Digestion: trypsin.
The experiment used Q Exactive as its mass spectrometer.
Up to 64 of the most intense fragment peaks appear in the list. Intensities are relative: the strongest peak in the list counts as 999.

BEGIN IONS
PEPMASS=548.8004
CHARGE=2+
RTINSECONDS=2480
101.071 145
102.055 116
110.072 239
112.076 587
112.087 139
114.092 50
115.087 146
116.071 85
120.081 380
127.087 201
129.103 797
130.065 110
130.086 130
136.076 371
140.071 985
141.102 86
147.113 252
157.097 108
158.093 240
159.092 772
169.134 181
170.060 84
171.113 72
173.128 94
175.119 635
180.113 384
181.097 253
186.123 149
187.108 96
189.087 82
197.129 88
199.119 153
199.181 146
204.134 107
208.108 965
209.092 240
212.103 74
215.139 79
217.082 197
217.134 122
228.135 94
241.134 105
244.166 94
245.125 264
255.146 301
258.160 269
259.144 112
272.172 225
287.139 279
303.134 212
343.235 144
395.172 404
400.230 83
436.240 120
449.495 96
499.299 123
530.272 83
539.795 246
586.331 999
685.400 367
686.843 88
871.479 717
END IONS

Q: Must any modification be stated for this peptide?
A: No reportable modification.

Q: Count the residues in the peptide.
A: Residues: 9.

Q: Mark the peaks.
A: y1 +R (175.119) | y2 +P (272.172) | y3 +Q (400.230) | y4 +V (499.299) | y5 +S (586.331) | y6 +V (685.400) | y7 +W (871.479) | y7++ (436.240) | y1-NH3 (158.093) | y2-NH3 (255.146) | b2-H2O (208.108) | b2-NH3 (209.092) | b3-NH3 (395.172) | a1 (101.071) | parent-H2O++ (539.795) | int. VS (187.108) | int. VQ (228.135) | imm R-NH3 (112.087) | imm W (159.092)

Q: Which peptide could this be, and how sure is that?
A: QPWVSVQPR
Confidence: near certain, 99%

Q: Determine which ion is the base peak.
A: Ion: y5. m/z: 586.331. Corresponds to the last 5 residues (SVQPR), charge 1+.

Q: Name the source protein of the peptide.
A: Cytoplasmic dynein 1 heavy chain 1 (DYNC1H1, A0A9L0TRH1), residues 1322 to 1330.

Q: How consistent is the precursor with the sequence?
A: The calculated m/z is 548.7985, so the error is +3.4 ppm.